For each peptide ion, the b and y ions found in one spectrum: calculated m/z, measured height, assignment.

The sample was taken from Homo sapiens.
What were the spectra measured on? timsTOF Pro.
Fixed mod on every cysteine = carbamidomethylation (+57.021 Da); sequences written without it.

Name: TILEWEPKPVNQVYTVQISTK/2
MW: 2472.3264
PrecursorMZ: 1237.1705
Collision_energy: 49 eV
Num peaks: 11
328.223 72 b(3)
335.193 39 y(3)
448.277 46 y(4)
457.266 63 b(4)
576.335 46 y(5)
643.345 25 b(5)
675.404 18 y(6)
772.388 58 b(6)
776.451 68 y(7)
939.515 65 y(8)
997.535 100 b(8)

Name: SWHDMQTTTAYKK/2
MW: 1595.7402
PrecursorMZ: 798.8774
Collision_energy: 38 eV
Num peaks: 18
274.119 73 b(2)
275.208 39 y(2)
411.178 100 b(3)
438.271 38 y(3)
509.308 9 y(4)
526.204 39 b(4)
610.356 43 y(5)
657.245 42 b(5)
711.404 20 y(6)
785.304 10 b(6)
812.451 32 y(7)
886.351 18 b(7)
940.510 9 y(8)
987.399 30 b(8)
1071.550 35 y(9)
1159.484 36 b(10)
1186.577 9 y(10)
1323.636 17 y(11)

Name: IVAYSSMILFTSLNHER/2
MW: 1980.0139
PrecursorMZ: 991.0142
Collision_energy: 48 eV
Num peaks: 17
213.160 76 b(2)
284.197 100 b(3)
441.220 10 y(3)
447.260 20 b(4)
534.292 45 b(5)
555.263 55 y(4)
621.324 39 b(6)
752.365 45 b(7)
755.379 63 y(6)
856.427 59 y(7)
865.449 26 b(8)
978.533 50 b(9)
1003.496 28 y(8)
1116.580 50 y(9)
1229.664 13 y(10)
1447.736 11 y(12)
1697.832 20 y(14)

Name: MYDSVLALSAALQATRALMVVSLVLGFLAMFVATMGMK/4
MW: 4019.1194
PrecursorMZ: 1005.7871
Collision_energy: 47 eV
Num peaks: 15
335.175 59 y(3)
466.215 18 y(4)
497.170 100 b(4)
567.263 30 y(5)
638.300 38 y(6)
709.323 34 b(6)
737.368 61 y(7)
881.961 61 b(17)^2+
884.437 14 y(8)
938.503 61 b(18)^2+
1004.024 19 b(19)^2+
1015.477 30 y(9)
1086.514 39 y(10)
1403.688 14 y(13)
1615.841 42 y(15)

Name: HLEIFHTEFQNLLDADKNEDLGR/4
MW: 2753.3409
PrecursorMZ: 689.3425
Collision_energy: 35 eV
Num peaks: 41
232.140 21 y(2)
251.150 19 b(2)
345.224 71 y(3)
380.193 8 b(3)
389.206 40 b(6)^2+
416.220 41 y(7)^2+
439.730 35 b(7)^2+
460.251 51 y(4)
473.733 19 y(8)^2+
493.277 41 b(4)
504.251 21 b(8)^2+
509.252 49 y(9)^2+
566.765 19 y(10)^2+
577.785 36 b(9)^2+
589.294 17 y(5)
623.307 19 y(11)^2+
640.345 43 b(5)
641.814 34 b(10)^2+
679.849 23 y(12)^2+
698.836 36 b(11)^2+
703.337 100 y(6)
736.871 5 y(13)^2+
755.378 23 b(12)^2+
777.404 37 b(6)
800.900 24 y(14)^2+
811.920 31 b(13)^2+
831.432 40 y(7)
869.433 22 b(14)^2+
874.434 43 y(15)^2+
946.459 8 y(8)
962.465 14 b(16)^2+
989.479 13 y(17)^2+
1007.495 15 b(8)
1017.496 28 y(9)
1058.009 9 y(18)^2+
1131.543 11 y(19)^2+
1132.523 8 y(10)
1154.563 8 b(9)
1188.085 10 y(20)^2+
1245.607 3 y(11)
1472.734 8 y(13)

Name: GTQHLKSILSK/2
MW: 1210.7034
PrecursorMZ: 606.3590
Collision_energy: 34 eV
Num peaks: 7
234.145 21 y(2)
347.229 100 y(3)
460.313 43 y(4)
752.405 28 b(7)
865.489 51 b(8)
978.573 22 b(9)
1065.605 12 b(10)

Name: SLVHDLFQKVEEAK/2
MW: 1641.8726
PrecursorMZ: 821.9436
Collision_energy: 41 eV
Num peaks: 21
201.123 82 b(2)
218.150 100 y(2)
300.192 80 b(3)
347.193 59 y(3)
437.251 35 b(4)
476.235 23 y(4)
552.278 92 b(5)
575.304 66 y(5)
665.362 60 b(6)
703.398 35 y(6)
812.430 56 b(7)
831.457 93 y(7)
940.489 79 b(8)
978.525 29 y(8)
1068.584 29 b(9)
1091.609 35 y(9)
1167.652 27 b(10)
1206.636 63 y(10)
1296.695 70 b(11)
1343.695 34 y(11)
1496.774 37 b(13)

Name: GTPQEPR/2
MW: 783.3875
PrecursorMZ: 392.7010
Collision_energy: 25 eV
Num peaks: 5
272.172 66 y(2)
401.214 10 y(3)
513.230 44 b(5)
529.273 54 y(4)
626.326 100 y(5)

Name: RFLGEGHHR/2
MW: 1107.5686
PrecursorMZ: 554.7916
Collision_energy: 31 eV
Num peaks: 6
506.258 83 y(4)
635.301 87 y(5)
660.346 67 b(6)
805.406 80 y(7)
934.464 68 b(8)
952.475 100 y(8)

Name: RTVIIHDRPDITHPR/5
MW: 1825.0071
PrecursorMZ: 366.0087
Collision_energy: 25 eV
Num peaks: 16
258.156 33 b(2)
272.172 39 y(2)
357.224 34 b(3)
409.231 86 y(3)
418.225 78 y(7)^2+
470.309 17 b(4)
496.275 100 y(8)^2+
510.278 53 y(4)
553.789 43 y(9)^2+
583.393 46 b(5)
602.333 57 b(10)^2+
622.318 27 y(10)^2+
623.362 61 y(5)
678.860 50 y(11)^2+
738.389 36 y(6)
835.478 60 b(7)

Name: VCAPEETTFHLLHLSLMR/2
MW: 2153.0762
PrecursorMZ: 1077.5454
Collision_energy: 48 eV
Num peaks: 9
331.143 89 b(3)
506.276 91 y(4)
619.360 44 y(5)
686.281 22 b(6)
756.419 100 y(6)
869.503 45 y(7)
982.587 91 y(8)
1172.504 18 b(10)
1285.588 20 b(11)

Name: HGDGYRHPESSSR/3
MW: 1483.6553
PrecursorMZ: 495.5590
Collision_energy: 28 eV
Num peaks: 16
310.115 7 b(3)
343.654 66 b(6)^2+
349.183 46 y(3)
400.188 80 y(7)^2+
412.183 20 b(7)^2+
436.215 31 y(4)
460.710 53 b(8)^2+
478.239 21 y(8)^2+
530.199 16 b(5)
559.771 44 y(9)^2+
588.281 32 y(10)^2+
645.795 40 y(11)^2+
662.310 57 y(6)
674.305 100 y(12)^2+
686.300 42 b(6)
799.369 7 y(7)

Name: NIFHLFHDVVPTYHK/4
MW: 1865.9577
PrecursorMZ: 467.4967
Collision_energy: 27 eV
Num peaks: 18
284.172 21 y(2)
323.171 27 y(5)^2+
372.706 47 y(6)^2+
375.203 17 b(3)
447.235 32 y(3)
512.262 24 b(4)
512.754 100 b(8)^2+
548.283 48 y(4)
562.288 91 b(9)^2+
625.346 35 b(5)
645.336 57 y(5)
678.359 20 y(11)^2+
744.404 43 y(6)
746.888 31 y(12)^2+
772.414 48 b(6)
843.472 29 y(7)
958.499 37 y(8)
1024.500 7 b(8)

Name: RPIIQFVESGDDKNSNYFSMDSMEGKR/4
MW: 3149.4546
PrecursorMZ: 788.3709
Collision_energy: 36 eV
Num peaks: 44
254.161 20 b(2)
303.214 20 y(2)
304.698 26 b(5)^2+
310.663 18 y(5)^2+
360.235 21 y(3)
367.245 33 b(3)
378.232 100 b(6)^2+
411.692 35 y(7)^2+
427.766 39 b(7)^2+
477.213 18 y(8)^2+
480.329 44 b(4)
489.278 18 y(4)
492.287 30 b(8)^2+
520.729 43 y(9)^2+
535.803 35 b(9)^2+
594.263 21 y(10)^2+
608.388 45 b(5)
620.318 28 y(5)
679.341 23 b(12)^2+
707.350 39 y(6)
743.388 11 b(13)^2+
755.456 45 b(6)
776.332 23 y(13)^2+
822.377 44 y(7)
833.353 11 y(14)^2+
843.926 36 b(15)^2+
854.525 35 b(7)
900.947 29 b(16)^2+
953.418 23 y(8)
982.479 23 b(17)^2+
983.567 35 b(8)
1012.428 28 y(17)^2+
1040.450 50 y(9)
1040.939 41 y(18)^2+
1056.013 27 b(18)^2+
1070.599 9 b(9)
1084.455 12 y(19)^2+
1099.529 10 b(19)^2+
1127.621 10 b(10)
1148.976 23 y(20)^2+
1187.518 12 y(10)
1198.510 27 y(21)^2+
1222.563 9 b(21)^2+
1357.675 12 b(12)